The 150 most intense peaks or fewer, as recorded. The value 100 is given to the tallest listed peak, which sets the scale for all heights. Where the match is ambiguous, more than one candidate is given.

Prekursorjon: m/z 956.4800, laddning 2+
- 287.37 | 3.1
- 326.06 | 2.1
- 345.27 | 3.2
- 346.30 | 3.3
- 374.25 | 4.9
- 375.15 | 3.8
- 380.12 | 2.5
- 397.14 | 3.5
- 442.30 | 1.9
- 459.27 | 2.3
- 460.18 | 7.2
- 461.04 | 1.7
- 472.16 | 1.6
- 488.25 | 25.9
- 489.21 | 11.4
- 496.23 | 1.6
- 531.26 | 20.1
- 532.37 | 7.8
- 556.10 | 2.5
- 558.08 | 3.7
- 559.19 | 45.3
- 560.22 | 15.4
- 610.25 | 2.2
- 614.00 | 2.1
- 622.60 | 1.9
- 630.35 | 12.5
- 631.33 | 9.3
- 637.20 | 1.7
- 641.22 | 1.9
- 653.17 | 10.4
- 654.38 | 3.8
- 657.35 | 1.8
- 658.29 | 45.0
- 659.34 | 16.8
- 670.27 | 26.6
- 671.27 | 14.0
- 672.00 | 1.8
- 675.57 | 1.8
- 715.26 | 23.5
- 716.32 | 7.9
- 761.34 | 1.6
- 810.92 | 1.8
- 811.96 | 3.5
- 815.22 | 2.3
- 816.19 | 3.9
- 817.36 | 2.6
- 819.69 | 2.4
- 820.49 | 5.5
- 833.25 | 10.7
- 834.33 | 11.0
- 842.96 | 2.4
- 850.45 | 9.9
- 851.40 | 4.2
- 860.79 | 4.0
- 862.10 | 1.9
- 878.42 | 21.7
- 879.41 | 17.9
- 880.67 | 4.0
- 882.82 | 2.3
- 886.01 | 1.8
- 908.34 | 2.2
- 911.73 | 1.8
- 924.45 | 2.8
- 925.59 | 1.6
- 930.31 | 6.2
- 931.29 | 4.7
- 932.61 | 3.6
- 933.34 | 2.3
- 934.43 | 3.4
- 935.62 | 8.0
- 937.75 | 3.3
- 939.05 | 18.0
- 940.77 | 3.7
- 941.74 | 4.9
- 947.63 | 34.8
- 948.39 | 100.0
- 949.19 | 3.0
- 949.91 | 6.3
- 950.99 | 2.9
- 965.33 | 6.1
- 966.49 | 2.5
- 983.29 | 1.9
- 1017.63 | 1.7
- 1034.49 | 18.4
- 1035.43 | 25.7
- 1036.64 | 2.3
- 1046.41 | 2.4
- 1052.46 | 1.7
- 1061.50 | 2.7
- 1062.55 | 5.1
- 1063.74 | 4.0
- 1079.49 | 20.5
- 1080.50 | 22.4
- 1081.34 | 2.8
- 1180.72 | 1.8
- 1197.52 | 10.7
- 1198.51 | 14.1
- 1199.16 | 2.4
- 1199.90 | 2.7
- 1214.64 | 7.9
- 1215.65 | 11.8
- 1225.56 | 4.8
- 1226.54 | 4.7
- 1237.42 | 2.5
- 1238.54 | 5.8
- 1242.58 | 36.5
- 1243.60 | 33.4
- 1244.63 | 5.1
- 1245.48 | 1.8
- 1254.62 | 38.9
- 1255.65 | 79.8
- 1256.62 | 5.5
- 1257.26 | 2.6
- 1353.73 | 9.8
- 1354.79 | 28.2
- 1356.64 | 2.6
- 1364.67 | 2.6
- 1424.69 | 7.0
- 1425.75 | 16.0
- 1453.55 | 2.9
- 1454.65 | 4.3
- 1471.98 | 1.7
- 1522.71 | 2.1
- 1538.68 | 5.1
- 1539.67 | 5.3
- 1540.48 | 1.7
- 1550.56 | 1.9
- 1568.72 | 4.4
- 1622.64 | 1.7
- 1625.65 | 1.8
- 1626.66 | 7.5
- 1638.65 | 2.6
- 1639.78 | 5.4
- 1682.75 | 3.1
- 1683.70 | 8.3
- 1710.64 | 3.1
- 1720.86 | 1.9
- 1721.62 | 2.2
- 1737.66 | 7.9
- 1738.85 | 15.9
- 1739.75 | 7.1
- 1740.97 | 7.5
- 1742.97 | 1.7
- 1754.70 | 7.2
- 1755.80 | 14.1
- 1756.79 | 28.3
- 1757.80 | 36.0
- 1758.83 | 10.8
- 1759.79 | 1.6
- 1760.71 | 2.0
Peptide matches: {"[+229.1629]-GSNAVGYSNYPNNAVR": 0.99}
PTMs: a TMT 6/10/11-plex tag on the N-terminus
Formula: C79[13C]4H127N24[15N]O27
Theoretical neutral mass: 1910.9438 Da
Precursor mass error: +0.9 ppm
Intensity explained: 46%
From protein: acetyl-CoA carboxytransferase (PAPYR_5624, A0ABQ8UHD7)
Residues: 790-805
Order taken from the database: G1-S2, P11-N12
Peaks accounted for: 345.27 is y3, 346.30 is a2, 374.25 is b2, 459.27 is y4, 460.18 is a3, 488.25 is b3, 489.21 is b3 13C, 531.26 is a4, 559.19 is b4, 560.22 is b4 13C, 630.35 is a5, 653.17 is y6-NH3, 658.29 is b5, 659.34 is b5 13C, 670.27 is y6, 671.27 is y6 13C, 715.26 is b6, 716.32 is b6 13C, 833.25 is y7, 850.45 is a7, 878.42 is b7, 930.31 is y8-NH3, 931.29 is y8-NH3 13C, 947.63 is precursor-H2O++, 965.33 is b8, 966.49 is b8 13C, 1034.49 is y9, 1061.50 is b9-H2O, 1062.55 is b9-NH3, 1063.74 is b9-NH3 13C, 1079.49 is b9, 1197.52 is y10, 1225.56 is b10-NH3, 1226.54 is b10-NH3 13C, 1242.58 is b10, 1243.60 is b10 13C, 1254.62 is y11, 1353.73 is y12, 1424.69 is y13, 1425.75 is a12, 1453.55 is b12, 1538.68 is y14, 1638.65 is b14, 1737.66 is b15

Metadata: Sample from Paratrimastix pyriformis. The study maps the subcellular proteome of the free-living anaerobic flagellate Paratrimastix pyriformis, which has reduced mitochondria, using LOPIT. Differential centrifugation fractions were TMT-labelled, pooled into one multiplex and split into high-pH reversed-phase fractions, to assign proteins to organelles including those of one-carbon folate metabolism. Conditions of this sample: material: cells; tmt channels: differential centrifugation subcellular fractions (LOPIT). The peptides come from proteins digested with trypsin. The instrument in this experiment was Orbitrap Fusion; ions were fragmented by CID. Expect fragment mass errors of up to 0.5 m/z.